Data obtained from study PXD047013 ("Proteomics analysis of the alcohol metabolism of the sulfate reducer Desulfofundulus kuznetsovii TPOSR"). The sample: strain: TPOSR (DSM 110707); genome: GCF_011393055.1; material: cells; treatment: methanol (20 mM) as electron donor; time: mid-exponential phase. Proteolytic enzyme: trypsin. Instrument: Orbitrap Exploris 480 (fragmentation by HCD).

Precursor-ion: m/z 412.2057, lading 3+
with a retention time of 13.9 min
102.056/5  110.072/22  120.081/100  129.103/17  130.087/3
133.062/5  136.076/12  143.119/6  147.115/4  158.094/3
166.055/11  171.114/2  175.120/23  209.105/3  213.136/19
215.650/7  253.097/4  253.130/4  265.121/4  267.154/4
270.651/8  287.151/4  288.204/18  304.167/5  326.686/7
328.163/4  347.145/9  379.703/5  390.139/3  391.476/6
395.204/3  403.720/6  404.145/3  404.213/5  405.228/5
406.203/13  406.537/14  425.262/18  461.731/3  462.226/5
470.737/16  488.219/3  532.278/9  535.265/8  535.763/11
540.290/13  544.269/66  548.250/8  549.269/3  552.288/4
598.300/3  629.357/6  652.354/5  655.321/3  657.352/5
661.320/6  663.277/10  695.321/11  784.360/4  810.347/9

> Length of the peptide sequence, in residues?
It has 9 residues.

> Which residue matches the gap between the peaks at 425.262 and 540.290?
That is a gap of 115.028, so it matches aspartate (D) (residue mass 115.027).

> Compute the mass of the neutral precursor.
It is 1233.595 Da, since (m/z − 1.00728) × 3 gives that value.

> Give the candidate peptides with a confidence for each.
#1 FFREN[+0.9840]DHIR (99%)

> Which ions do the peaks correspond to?
120.081 (imm F), 544.269 (y8++), 175.120 (y1), 110.072 (imm H), 213.136 (y3++), 288.204 (y2), 425.262 (y3), 470.737 (y7++), 406.537 (prec-H2O+++ iso1), 406.203 (prec-H2O+++), 540.290 (y4), 535.763 (y8-NH3++), 695.321 (b5), 810.347 (b6), 548.250 (int. FREN[+0.9840]), 270.651 (y4++), 535.265 (y8-H2O++), 462.226 (y7-NH3++), 102.056 (imm E), 267.154 (a2), 784.360 (y6), 328.163 (y5++), 253.097 (int. DH), 655.321 (y5), 461.731 (y7-H2O++), 158.094 (y1-NH3)

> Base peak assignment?
That's imm F at m/z 120.081, in other words the immonium ion of phenylalanine.

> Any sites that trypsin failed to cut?
Number missed: 1, directly after R3.

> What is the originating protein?
LexA repressor (lexA, A0A1M6BKH9, Desulfofundulus thermosubterraneus), residues 165 to 173.